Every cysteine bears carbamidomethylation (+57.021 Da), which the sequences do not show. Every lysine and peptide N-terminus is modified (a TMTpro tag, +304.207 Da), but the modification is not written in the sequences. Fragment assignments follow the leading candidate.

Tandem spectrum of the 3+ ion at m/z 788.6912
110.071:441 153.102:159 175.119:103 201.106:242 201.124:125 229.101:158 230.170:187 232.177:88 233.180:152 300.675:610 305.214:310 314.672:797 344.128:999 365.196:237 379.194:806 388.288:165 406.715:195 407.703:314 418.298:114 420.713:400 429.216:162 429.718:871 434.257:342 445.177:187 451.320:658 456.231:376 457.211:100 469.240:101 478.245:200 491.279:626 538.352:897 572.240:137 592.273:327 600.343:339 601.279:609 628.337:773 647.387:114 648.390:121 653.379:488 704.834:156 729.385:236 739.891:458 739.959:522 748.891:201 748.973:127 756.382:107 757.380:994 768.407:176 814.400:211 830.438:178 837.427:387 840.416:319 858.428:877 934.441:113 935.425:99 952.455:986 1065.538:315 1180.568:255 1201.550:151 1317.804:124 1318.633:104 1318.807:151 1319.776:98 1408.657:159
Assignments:
451.320 y1 +K
538.352 y2 +S
653.379 y3 +D
768.407 y4 +D
434.257 b1 +E
491.279 b2 +G
628.337 b3 +H
314.672 b3(2+)
757.380 b4 +E
379.194 b4(2+)
858.428 b5 +T
429.718 b5(2+)
478.245 b6(2+) +P
1201.550 b8 +MD
601.279 b8(2+)
837.427 y5-H3PO4
952.455 y6-H3PO4
1065.538 y7-H3PO4
1180.568 y8-H3PO4
1408.657 y10-H3PO4
704.834 y10-H3PO4(2+)
840.416 b5-H2O
420.713 b5-H2O(2+)
469.240 b6-H2O(2+)
592.273 b8-H2O(2+)
600.343 a3
729.385 a4
830.438 a5
201.106 internal PM-CO
229.101 internal PM
344.128 internal PMD
445.177 internal TPMD
457.211 internal PMDI
572.240 internal PMDID
110.071 imm H
305.214 intact tag
Suggested sequence: EGHETPMDIDS(ph)DDSK, probability 99%
Modified residues: phosphorylation on S11; Formula: C82[13C]14H153N20[15N]4O40PS; Mass error: +1.4 ppm; Cleavages seen: 11 of 14; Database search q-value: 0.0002; Source protein: E3 ubiquitin-protein ligase DTX3L (DTX3L, Q8TDB6); Position in protein: 522-536; Protein's organism: Homo sapiens; Measured neutral mass: 2363.052 Da; Stretches of unproven order: M7-D8, I9-S11

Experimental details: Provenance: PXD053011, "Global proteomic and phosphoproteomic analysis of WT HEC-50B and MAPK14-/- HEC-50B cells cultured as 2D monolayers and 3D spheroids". The sample was obtained from Homo sapiens. CSK lysis, reduction/alkylation, LysC/trypsin digestion, TMTpro 16plex labelling, pooling, high pH reversed-phase fractionation, Fe-NTA phosphopeptide enrichment; nanoLC on Aurora C18, 100 min gradient, Orbitrap Exploris 480 turboTMTpro, HCD. Sample conditions: strain: HEC-50B; material: cells; time: 12 days culture; extract: phosphopeptides (Fe-NTA enrichment); mixed conditions: wild type and MAPK14 knockout, 2D monolayer and 3D spheroid; fraction: 3. Proteins were digested with trypsin. Fragmentation by HCD; spectra measured on Orbitrap Exploris 480.